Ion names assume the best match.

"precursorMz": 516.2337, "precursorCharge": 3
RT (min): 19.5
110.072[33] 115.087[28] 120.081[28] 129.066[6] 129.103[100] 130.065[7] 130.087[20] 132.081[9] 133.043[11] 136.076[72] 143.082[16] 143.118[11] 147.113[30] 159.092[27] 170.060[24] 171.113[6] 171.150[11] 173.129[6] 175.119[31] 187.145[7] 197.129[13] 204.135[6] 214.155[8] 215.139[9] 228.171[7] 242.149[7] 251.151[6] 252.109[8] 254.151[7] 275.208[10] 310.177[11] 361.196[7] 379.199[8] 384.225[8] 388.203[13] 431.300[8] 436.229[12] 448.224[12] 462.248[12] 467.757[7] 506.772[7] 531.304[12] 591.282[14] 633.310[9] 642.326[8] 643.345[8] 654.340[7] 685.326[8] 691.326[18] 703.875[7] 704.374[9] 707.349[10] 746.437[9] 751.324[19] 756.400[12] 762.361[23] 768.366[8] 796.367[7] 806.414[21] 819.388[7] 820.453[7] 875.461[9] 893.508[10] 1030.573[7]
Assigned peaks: 175.119 -> y1, 361.196 -> y2, 462.248 -> y3, 591.282 -> y4, 751.324 -> y5, 633.310 -> b5, 796.367 -> b6, 133.043 -> immonium C(cam), 136.076 -> immonium Y, 159.092 -> immonium W
Leading candidate: RLM(+15.99)ESYC(+57.02)ETWR
ID confidence: 0.99
Lower-ranked matches: none close
Modified residues: oxidation on M3 and carbamidomethylation on C7 | Explained intensity: 23% | Bond coverage: 6 of 10 | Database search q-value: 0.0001 | From protein: Collagen alpha-1(XVIII) chain (Col18a1, P39061) | Order taken from the database: R1-S5

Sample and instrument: Organism(s): Mus musculus. The sample: strain: GAN-KP gastric cancer cells; material: extracellular vesicles from conditioned medium. Proteins were digested with trypsin. Source instrument: Q Exactive.